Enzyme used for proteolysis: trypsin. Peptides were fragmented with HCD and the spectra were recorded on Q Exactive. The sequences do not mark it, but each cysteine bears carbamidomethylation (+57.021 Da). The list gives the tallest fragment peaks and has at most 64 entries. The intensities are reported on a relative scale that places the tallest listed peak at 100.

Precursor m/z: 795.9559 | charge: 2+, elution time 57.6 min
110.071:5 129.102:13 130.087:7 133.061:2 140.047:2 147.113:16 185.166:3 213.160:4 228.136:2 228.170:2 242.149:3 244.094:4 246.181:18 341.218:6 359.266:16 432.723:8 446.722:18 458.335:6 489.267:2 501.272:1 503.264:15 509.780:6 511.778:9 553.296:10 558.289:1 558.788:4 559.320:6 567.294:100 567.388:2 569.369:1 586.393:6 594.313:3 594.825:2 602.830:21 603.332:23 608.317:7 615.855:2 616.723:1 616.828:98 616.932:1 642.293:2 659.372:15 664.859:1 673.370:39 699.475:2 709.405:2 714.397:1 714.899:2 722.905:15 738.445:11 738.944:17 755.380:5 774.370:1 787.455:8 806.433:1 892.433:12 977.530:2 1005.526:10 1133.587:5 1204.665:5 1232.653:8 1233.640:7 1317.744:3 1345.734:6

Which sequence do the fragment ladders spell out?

In neutral form, the 2+ precursor at m/z 795.9559 has a mass of 1589.897 Da.

y ladder as read from the C-terminus, with water plus a proton (19.018) as the base:
y1 147.113: +128.095 = K
y2 246.181: +99.068 = V
y3 359.266: +113.085 = L/I
y4 458.335: +99.069 = V
y5 586.393: +128.058 = Q
y6 699.475: +113.082 = L/I
From the end of the y ladder to the whole peptide (MH+): 891.43 = an unassigned stretch

For the b series, read from the N-terminus and start from a proton (1.007):
b2 244.094: +243.087 = possibly D + Q, or E + N, or G + W
b(n) 642.293: +398.199 = an unassigned stretch
b(n) 755.380: +113.087 = L/I
b(n) 892.433: +137.053 = H
b(n) 1005.526: +113.093 = L/I
b(n) 1133.587: +128.061 = Q
b(n) 1232.653: +99.066 = V
b(n) 1345.734: +113.081 = L/I
The last b ion falls 227.16 short of MH+ minus water, which corresponds to possibly K + V

Result: [243.087 Da][398.199 Da]LHLQVLVK, incomplete where a mass is shown. Read L as L or I.

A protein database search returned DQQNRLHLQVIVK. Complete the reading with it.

The gap of 243.087 is DQ, calculated 243.086.
The gap of 398.199 is QNR, calculated 398.203.
The peptide's calculated mass is 1589.900 Da.

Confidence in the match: 0.99
Annotation: Imm-H = 110.071 | y1-H2O = 129.102 | y1-NH3 = 130.087 | y1 = 147.113 | int VI-CO = 185.166 | int VI = 213.160 | int QV = 228.136 | y2-H2O = 228.170 | int LQ = 242.149 | b2 = 244.094 | y2 = 246.181 | int LQV = 341.218 | y3 = 359.266 | b7^2 = 446.722 | y4 = 458.335 | b8^2 = 503.264 | b9-H2O^2 = 558.289 | b9^2 = 567.294 | y5-NH3 = 569.369 | y5 = 586.393 | b10-NH3^2 = 608.317 | b10^2 = 616.828 | b5 = 642.293 | b11-NH3^2 = 664.859 | b11^2 = 673.370 | y6 = 699.475 | b12-NH3^2 = 714.397 | b12-NH3^2 M+1 = 714.899 | b12^2 = 722.905 | y12^2 = 738.445 | y12^2 M+1 = 738.944 | b6 = 755.380 | b7 = 892.433 | a8 = 977.530 | b8 = 1005.526 | b9 = 1133.587 | b10 = 1232.653 | a11 = 1317.744 | b11 = 1345.734